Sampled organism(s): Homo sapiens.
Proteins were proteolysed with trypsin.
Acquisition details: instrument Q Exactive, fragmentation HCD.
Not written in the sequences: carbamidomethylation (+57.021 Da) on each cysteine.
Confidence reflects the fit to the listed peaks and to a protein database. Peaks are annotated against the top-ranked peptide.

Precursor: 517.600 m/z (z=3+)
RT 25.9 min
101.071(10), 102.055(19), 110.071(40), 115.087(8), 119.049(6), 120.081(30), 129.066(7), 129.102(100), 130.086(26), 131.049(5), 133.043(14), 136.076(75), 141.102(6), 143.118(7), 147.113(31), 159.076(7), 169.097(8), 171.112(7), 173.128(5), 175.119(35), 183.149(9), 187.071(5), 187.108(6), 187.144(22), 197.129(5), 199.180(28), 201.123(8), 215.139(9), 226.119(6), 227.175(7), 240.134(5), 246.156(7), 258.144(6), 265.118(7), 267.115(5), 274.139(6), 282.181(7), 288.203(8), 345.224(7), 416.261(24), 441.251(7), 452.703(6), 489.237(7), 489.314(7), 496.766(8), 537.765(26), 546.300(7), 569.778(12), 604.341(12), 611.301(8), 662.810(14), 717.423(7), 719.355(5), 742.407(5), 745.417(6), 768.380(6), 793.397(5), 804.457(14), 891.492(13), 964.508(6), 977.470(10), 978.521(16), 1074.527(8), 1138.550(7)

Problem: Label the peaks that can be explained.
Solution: 175.119 -> y1 | 489.314 -> y4 | 604.341 -> y5 | 717.423 -> y6 | 804.457 -> y7 | 891.492 -> y8 | 978.521 -> y9 | 1138.550 -> y10 | 569.778 -> y10++ | 662.810 -> y12++ | 719.355 -> y13++ | 227.175 -> b2 | 199.180 -> a2 | 102.055 -> E immonium | 133.043 -> C(cam) immonium

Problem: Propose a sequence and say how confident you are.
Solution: LLGECSSSIDSVKR 0.99